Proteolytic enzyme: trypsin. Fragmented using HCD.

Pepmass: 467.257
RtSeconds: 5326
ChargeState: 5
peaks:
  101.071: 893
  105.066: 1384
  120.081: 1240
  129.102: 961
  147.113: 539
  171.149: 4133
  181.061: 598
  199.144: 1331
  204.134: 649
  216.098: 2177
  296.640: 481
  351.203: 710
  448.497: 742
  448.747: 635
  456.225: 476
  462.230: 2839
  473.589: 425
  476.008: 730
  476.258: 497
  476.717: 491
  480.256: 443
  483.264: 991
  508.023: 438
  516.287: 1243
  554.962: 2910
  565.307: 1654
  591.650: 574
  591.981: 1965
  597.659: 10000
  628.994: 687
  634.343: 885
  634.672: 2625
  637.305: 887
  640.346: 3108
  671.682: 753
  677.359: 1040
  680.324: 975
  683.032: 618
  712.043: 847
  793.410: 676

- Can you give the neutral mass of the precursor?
  Applying (m/z − 1.00728) × 5 yields 2331.249 Da.

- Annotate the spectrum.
  147.11	y(1) +K
483.26	y(12)+++
516.29	y(13)+++ +V
565.31	y(14)+++ +F
597.66	y(15)+++ +P
640.35	y(16)+++ +Q
683.03	y(17)+++ +Q
712.04	y(18)+++ +S
199.14	b(2) +VV
634.34	b(17)+++
677.36	b(18)+++ +E
129.10	y(1)-H2O
171.15	a(2)
216.10	internal-SQ
476.26	internal-VGYR
101.07	Imm-Q
120.08	Imm-F

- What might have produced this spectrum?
  #1 VVSQQPFVGYRGPRELSERK (very strong, 99%)
Likely interfering peptide: KVDHELDDVFGK/3 at m/z 467.91, with y(2) 204.13, y(3) 351.20, b(4) 480.26, y(6) 680.32, y(7) 793.41